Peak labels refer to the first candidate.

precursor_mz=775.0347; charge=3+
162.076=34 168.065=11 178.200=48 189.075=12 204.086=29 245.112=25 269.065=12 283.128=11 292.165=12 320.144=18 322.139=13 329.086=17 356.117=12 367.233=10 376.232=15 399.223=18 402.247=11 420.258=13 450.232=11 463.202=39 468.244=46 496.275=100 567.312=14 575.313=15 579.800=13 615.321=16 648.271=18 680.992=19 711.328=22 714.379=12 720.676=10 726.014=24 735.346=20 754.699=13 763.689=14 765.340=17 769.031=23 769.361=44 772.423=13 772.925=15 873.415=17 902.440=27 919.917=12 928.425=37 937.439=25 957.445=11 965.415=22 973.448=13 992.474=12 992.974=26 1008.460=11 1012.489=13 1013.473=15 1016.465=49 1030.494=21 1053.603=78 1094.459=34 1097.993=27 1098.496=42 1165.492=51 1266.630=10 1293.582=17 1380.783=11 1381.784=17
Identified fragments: b(11) = 1165.492, y(19)++ = 1016.465, y(4) = 468.244, precursor-NH3+++ = 769.361, y(20)++ 13C = 1098.496, b(17)++ = 928.425, b(10) = 1094.459, y(8) = 902.440, y(20)++ = 1097.993, b(18)++ 13C = 992.974, y(17)++ = 937.439, precursor-H2O+++ = 769.031, b(13)++ = 711.328, b(9) = 965.415, y(9) = 1030.494, b(7) = 765.340, b(12) = 1293.582, y(11)++ = 615.321, y(9)-NH3 = 1013.473, y(5) = 567.312, y(10)++ = 579.800, y(9)-H2O = 1012.489, y(3)-H2O = 322.139, y(6) = 714.379, b(17)-NH3++ = 919.917, b(18)++ = 992.474, b(2) = 292.165, y(2) = 283.128, b(4) = 450.232
What it could be:
1. KYSAEGEAEEAKQGMFVKGYT | 99%
Elemental formula: C102H155N25O35S
Calculated mass: 2322.0838 Da
Precursor error: -0.7 ppm
Share of listed intensity explained: 48%
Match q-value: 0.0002
Stretches of unproven order: S3-A4, E5-E7, A8-E9, G14-M15, Y20-T21

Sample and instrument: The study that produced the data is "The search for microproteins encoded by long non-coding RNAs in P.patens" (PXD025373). Source species: Physcomitrium patens. Sample details: material: gametophore; extract: endogenous peptides. The peptides went into the measurement without being digested by a protease. Instrument used: Q Exactive HF. Fragmentation used: HCD.